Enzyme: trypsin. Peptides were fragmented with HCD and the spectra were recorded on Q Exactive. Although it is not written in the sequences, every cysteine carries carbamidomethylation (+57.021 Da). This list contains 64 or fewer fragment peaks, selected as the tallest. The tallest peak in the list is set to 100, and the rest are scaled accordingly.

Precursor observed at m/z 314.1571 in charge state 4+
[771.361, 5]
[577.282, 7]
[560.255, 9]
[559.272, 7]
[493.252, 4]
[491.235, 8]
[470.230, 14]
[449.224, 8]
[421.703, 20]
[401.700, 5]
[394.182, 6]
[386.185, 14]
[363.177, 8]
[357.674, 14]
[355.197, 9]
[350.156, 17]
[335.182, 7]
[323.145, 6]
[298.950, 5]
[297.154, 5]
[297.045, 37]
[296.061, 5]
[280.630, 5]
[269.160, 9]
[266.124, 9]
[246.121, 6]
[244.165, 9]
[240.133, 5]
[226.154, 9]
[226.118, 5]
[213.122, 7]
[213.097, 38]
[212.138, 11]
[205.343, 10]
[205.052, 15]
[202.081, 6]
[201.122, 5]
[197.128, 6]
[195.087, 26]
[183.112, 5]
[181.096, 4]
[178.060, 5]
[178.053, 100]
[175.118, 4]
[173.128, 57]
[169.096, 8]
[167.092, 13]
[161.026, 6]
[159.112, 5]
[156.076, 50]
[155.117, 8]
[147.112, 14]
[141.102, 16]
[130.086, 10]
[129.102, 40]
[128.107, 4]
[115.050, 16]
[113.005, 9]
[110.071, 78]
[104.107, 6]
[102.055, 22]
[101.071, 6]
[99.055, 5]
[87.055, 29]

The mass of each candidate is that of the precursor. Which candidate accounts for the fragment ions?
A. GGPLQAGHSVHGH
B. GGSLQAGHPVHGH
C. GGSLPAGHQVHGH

Option C. Matching the b and y ions to the spectrum gives 5 for A, 7 for B and 12 for C.

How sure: 99%
Fragment matches:
  156.076 y1
  213.097 y2
  350.156 y3
  449.224 y4
  577.282 y5
  357.674 y6++
  771.361 y7
  386.185 y7++
  421.703 y8++
  470.230 y9++
  115.050 b2
  202.081 b3
  195.087 y2-H2O
  560.255 y5-NH3
  280.630 y5-NH3++
  297.154 b4-H2O
  87.055 a2
  226.118 internal PAG
  266.124 internal AGH
  323.145 internal GHQ
  355.197 internal GSLP
  363.177 internal PAGH
  394.182 internal AGHQ
  491.235 internal PAGHQ
  101.071 immonium Q
  110.071 immonium H